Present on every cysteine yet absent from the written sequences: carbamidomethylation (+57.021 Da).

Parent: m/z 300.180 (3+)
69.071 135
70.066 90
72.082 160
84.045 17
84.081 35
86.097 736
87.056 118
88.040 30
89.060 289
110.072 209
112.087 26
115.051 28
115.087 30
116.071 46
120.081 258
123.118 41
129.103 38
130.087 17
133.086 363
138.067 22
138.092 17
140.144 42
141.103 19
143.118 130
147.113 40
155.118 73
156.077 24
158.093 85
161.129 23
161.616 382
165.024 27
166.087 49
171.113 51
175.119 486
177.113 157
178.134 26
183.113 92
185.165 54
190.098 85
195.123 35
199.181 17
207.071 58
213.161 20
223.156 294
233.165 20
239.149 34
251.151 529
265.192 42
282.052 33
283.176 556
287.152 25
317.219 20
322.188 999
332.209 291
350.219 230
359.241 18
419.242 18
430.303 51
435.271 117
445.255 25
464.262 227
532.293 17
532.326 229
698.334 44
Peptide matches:
* HLVNIFR: 99%
Modifications: none
Calculated mass: 897.5185 Da
Intensity explained: 57%
Bonds covered: 5 of 6
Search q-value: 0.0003
Annotation:
- 72.082: imm V
- 86.097: imm L/I
- 87.056: imm N
- 110.072: imm H
- 112.087: imm R-17
- 120.081: imm F
- 158.093: y1-17
- 175.119: y1
- 185.165: LV-28 internal
- 213.161: LV internal
- 223.156: a2
- 251.151: b2
- 322.188: y2
- 332.209: b3-18
- 350.219: b3
- 435.271: y3
- 464.262: b4
- 532.293: y4-17

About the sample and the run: Source species: Sordaria macrospora. Mycelium ground in liquid nitrogen, lysed, SDS-denatured; biotinylated proteins enriched on Strep-Tactin Sepharose, short SDS-PAGE, in-gel trypsin digest, C18 StageTips; nanoLC C18 50 cm, Q Exactive HF, HCD, label-free quantification (MaxQuant). Conditions of this sample: material: mycelium; medium: Sordaria Westergaard's medium with 50 nM biotin and 40 mg/L arginine; time: 4 days growth; treatment: biotin boost 10 µM, 30 min; extract: biotin affinity purification (Strep-Tactin). Digestion protease: trypsin. Analysis was carried out on Q Exactive HF. Note that fragments of known charge are reported as if singly charged.